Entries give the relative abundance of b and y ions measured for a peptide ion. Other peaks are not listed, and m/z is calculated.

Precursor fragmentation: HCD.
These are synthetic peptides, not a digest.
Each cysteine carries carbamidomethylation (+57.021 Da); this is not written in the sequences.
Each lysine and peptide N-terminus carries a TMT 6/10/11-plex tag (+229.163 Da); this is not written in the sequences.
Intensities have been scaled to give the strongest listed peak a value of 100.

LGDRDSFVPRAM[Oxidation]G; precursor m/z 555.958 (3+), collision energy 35
223.075[6] = y2; 336.206[25] = b4(2+); 343.254[6] = b1; 393.719[100] = b5(2+); 400.276[6] = b2
437.235[12] = b6(2+); 510.769[19] = b7(2+); 515.303[62] = b3; 547.266[56] = y5; 560.303[94] = b8(2+)
576.285[25] = y10(2+); 608.830[6] = b9(2+); 646.334[19] = y6; 793.403[6] = y7; 880.435[12] = y8

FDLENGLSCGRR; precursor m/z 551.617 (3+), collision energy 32
175.119[20] = y1; 194.624[2] = y3(2+); 274.640[3] = y4(2+); 318.156[7] = y5(2+); 374.698[5] = y6(2+)
377.239[5] = b1; 388.242[2] = y3; 403.208[100] = y7(2+); 460.230[26] = y8(2+); 492.266[43] = b2
524.751[2] = y9(2+); 548.272[3] = y4; 581.293[32] = y10(2+); 605.350[26] = b3; 635.304[9] = y5
638.807[4] = y11(2+); 734.392[40] = b4; 739.867[14] = b11(2+); 805.410[3] = y7; 848.435[5] = b5
905.457[17] = b6; 1018.541[1] = b7

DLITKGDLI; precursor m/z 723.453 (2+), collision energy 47
345.197[100] = b1; 458.281[61] = b2; 515.339[1] = b5(2+); 543.850[1] = b6(2+); 571.365[24] = b3
601.363[11] = b7(2+); 672.413[8] = b4; 774.492[4] = y5; 875.540[5] = y6; 988.624[1] = y7

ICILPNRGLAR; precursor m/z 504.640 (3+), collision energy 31
175.119[5] = y1; 343.254[1] = b1; 416.262[2] = y4; 503.285[5] = b2; 505.317[100] = y9(2+)
548.829[2] = b7(2+); 585.332[4] = y10(2+); 616.369[8] = b3; 633.881[2] = b9(2+); 669.400[7] = b10(2+)
729.453[3] = b4

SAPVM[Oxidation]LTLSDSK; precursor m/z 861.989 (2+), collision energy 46
317.202[100] = b1; 376.276[22] = y1; 388.239[83] = b2; 463.308[74] = y2; 485.292[14] = b3
578.335[14] = y3; 584.361[28] = b4; 665.367[18] = y4; 731.396[3] = b5; 778.451[17] = y5
879.498[9] = y6; 992.583[5] = y7

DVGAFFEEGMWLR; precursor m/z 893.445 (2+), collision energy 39
175.119[84] = y1; 288.203[12] = y2; 345.197[100] = b1; 444.266[16] = b2; 474.282[3] = y3
501.287[23] = b3; 572.324[34] = b4; 605.323[3] = y4; 662.344[37] = y5; 719.393[33] = b5
791.387[21] = y6; 866.461[17] = b6; 920.429[6] = y7; 995.504[15] = b7; 1067.498[9] = y8
1124.546[8] = b8; 1181.568[18] = b9; 1214.566[8] = y9; 1285.603[7] = y10; 1312.608[13] = b10
1342.625[15] = y11; 1441.693[16] = y12

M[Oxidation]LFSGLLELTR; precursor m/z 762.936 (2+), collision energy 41
175.119[100] = y1; 276.167[16] = y2; 377.206[26] = b1; 389.251[59] = y3; 490.290[12] = b2
518.293[17] = y4; 631.377[13] = y5; 637.358[5] = b3; 724.390[3] = b4; 744.461[8] = y6
781.412[21] = b5; 801.483[34] = y7; 888.515[41] = y8; 894.496[19] = b6; 1007.580[4] = b7
1035.583[43] = y9; 1136.622[4] = b8; 1148.667[49] = y10

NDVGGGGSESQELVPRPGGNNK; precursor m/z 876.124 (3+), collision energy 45
344.213[24] = b1; 376.276[14] = y1; 408.232[5] = y6(2+); 459.240[100] = b2; 490.319[6] = y2
534.809[3] = y8(2+); 558.308[20] = b3; 584.343[3] = y9(2+); 604.362[3] = y3; 615.330[13] = b4
640.885[3] = y10(2+); 672.351[9] = b5; 718.405[7] = y5; 729.373[10] = b6; 786.394[14] = b7
815.457[36] = y6; 873.426[9] = b8; 906.458[1] = b16(2+); 1002.469[11] = b9; 1068.611[8] = y8
1089.501[6] = b10; 1167.680[2] = y9; 1217.560[4] = b11; 1280.764[2] = y10; 1346.602[5] = b12
1459.686[1] = b13

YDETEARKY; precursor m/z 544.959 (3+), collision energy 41
182.081[19] = y1; 383.742[90] = y4(2+); 393.234[23] = b1; 498.787[25] = y6(2+); 508.260[100] = b2
539.339[67] = y2; 547.769[16] = b7(2+); 563.309[42] = y7(2+); 620.822[15] = y8(2+); 637.303[68] = b3
867.393[54] = b5; 938.430[16] = b6